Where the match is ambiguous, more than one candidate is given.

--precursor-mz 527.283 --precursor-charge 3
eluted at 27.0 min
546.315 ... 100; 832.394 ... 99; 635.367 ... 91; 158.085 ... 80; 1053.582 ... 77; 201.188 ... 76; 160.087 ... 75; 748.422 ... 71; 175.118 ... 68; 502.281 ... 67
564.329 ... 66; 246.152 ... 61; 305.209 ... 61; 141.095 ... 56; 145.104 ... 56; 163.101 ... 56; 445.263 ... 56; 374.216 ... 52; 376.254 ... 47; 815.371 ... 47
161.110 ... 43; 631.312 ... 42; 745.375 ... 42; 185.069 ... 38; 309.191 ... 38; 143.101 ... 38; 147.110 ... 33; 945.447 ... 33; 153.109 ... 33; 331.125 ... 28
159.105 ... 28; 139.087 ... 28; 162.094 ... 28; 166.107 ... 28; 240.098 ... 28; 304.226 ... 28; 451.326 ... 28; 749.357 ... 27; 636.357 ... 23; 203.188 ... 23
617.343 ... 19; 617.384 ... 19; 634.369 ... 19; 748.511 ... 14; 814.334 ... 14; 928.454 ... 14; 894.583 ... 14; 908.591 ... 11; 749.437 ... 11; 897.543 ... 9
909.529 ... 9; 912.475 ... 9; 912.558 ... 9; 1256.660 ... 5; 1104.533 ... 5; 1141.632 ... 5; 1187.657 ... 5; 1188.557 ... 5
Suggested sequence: [+304.2054]-ASTALSNEQQAR
How sure: very high
Lower-ranked matches: none
Chemical formula: C57[13C]7H110N21[15N]O24
Calculated mass: 1578.8269 Da
Bonds covered: 9 of 11
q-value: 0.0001
Protein match: Nucleoprotein TPR (TPR, P12270)
Residues: 1054-1065
Protein's organism: Homo sapiens
Neutral mass: 1578.827 Da
Residues whose order the peaks leave open: S2-T3, S6-N7
Peak labels:
175.118	y1
246.152	y2
331.125	internal-SNE
374.216	y3
376.254	b1
445.263	b2-H2O
502.281	y4
546.315	b3-H2O
564.329	b3
631.312	y5
635.367	b4
815.371	y7-NH3
832.394	y7
928.454	y8-NH3

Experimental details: Sample: Homo sapiens. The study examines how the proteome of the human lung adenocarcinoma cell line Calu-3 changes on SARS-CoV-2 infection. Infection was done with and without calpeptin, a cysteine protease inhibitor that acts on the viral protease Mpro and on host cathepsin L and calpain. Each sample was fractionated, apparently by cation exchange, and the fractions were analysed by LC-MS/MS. Experimental condition: strain: Calu-3; material: cells. Protease: trypsin. For these measurements the instrument was TripleTOF 5600.